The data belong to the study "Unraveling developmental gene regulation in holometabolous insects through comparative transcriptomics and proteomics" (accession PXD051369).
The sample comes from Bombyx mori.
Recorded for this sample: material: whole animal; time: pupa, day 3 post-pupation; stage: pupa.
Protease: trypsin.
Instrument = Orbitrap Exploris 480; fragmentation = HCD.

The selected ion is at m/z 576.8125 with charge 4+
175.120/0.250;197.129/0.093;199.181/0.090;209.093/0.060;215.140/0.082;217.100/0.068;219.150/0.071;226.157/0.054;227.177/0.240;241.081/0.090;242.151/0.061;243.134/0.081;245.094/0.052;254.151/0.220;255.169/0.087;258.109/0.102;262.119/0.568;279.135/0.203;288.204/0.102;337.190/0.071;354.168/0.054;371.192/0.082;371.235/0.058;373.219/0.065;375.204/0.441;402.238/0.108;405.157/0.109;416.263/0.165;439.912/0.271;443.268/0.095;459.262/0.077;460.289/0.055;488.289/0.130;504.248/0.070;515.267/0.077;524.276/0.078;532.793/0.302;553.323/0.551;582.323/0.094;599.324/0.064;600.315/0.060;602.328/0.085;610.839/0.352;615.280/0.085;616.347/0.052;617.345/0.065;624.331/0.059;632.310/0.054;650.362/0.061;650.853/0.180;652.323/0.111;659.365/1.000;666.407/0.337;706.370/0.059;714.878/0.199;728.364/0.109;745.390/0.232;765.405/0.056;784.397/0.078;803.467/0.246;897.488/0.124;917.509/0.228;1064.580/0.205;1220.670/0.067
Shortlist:
* FNLIQEIEPGVFNHLHQLR (prob. 0.99)
Modifications: none
Calculated monoisotopic mass: 2303.2175 Da
Mass error: +1.5 ppm
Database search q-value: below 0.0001
From protein: Hemolin (A0A8R1WM82)
Protein's organism: Bombyx mori
Precursor neutral mass: 2303.221 Da
Matched peaks: 175.12 y1 | 288.20 y2 | 416.26 y3 | 553.32 y4 | 666.41 y5 | 803.47 y6 | 402.24 y6²⁺ | 917.51 y7 | 459.26 y7²⁺ | 1064.58 y8 | 532.79 y8²⁺ | 582.32 y9²⁺ | 1220.67 y10 | 610.84 y10²⁺ | 659.37 y11²⁺ | 439.91 y11³⁺ | 262.12 b2 | 375.20 b3 | 488.29 b4 | 616.35 b5 | 745.39 b6 | 524.28 y8-NH3²⁺ | 602.33 y10-NH3²⁺ | 650.85 y11-NH3²⁺ | 714.88 y12-H2O²⁺ | 245.09 b2-NH3 | 599.32 b5-NH3 | 728.36 b6-NH3 | 199.18 LI-CO internal | 215.14 EI-CO internal | 227.18 LI internal | 242.15 IQ internal | 243.13 EI internal | 254.15 PGV internal | 258.11 QE internal | 371.19 IQE internal | 652.32 PGVFNH internal